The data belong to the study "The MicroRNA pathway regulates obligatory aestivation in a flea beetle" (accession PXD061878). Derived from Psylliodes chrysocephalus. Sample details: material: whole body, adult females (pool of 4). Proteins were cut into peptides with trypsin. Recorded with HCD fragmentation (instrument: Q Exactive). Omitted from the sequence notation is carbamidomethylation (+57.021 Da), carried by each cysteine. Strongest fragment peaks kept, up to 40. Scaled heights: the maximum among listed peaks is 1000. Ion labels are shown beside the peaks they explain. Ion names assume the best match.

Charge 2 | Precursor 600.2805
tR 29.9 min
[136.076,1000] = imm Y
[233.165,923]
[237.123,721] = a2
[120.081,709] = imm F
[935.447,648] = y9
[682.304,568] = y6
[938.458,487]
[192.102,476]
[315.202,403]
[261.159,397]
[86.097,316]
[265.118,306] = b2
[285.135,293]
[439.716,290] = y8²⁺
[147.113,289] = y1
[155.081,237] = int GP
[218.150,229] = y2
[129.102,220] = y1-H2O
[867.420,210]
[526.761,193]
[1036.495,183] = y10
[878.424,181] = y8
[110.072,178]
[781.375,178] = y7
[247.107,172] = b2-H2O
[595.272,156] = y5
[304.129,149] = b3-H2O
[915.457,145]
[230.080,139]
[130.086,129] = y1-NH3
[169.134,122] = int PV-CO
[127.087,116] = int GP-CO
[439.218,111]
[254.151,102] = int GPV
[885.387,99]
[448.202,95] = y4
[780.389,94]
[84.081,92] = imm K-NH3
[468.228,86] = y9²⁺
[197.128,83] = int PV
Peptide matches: {"YTGPVSFDDAK": "99%"}
Mods: none; Chemical formula: C54H78N12O19; Precursor mass error: -3.5 ppm; Matched intensity: 61%; Cleavages seen: 9 of 10; Precursor neutral mass: 1198.546 Da
Probable co-eluting peptide: FLASGNGLYEK, 2+, precursor 599.81. Ions: b2 261.16, y3 439.22, y7 780.39, y8 867.42, y9 938.46